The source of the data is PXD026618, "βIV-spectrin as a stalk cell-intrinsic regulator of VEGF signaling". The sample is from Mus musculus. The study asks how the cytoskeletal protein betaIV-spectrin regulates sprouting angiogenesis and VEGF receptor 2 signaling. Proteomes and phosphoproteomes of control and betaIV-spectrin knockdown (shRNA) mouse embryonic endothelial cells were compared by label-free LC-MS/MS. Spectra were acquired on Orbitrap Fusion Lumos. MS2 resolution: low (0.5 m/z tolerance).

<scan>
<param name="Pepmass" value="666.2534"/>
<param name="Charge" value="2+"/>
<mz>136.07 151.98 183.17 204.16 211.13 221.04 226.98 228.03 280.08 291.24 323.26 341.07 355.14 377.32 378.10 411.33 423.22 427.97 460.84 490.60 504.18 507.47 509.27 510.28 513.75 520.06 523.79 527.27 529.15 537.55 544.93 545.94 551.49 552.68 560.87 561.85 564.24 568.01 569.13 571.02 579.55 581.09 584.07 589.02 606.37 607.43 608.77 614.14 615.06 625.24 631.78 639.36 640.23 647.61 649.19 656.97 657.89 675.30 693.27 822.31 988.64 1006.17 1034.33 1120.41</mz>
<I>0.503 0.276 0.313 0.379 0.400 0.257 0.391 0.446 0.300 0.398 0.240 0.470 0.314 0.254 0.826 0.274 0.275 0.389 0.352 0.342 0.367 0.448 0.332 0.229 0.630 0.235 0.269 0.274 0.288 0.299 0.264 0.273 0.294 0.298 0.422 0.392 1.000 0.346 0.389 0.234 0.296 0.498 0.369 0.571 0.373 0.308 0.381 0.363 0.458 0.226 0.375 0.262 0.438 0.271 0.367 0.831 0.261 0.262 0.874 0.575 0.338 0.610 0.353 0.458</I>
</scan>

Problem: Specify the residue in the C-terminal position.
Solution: Lysine, symbol K.

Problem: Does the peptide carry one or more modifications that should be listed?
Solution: Yes, the peptide has phosphorylation on S3.

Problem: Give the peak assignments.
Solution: 204.16 y2, 291.24 y3, 378.10 y4, 564.24 y6, 693.27 y7, 822.31 y8, 552.68 y10(2+), 228.03 b2, 639.36 b5, 675.30 y7-18, 1120.41 y11-98, 560.87 y11-98(2+), 211.13 b2-17, 656.97 parent-18(2+)

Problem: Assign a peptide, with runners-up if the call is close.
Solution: LNS[+79.9663]DEEGESSGK
Assignment confidence: firm

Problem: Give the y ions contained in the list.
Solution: y2, y3, y4, y6, y7, y8 and y10.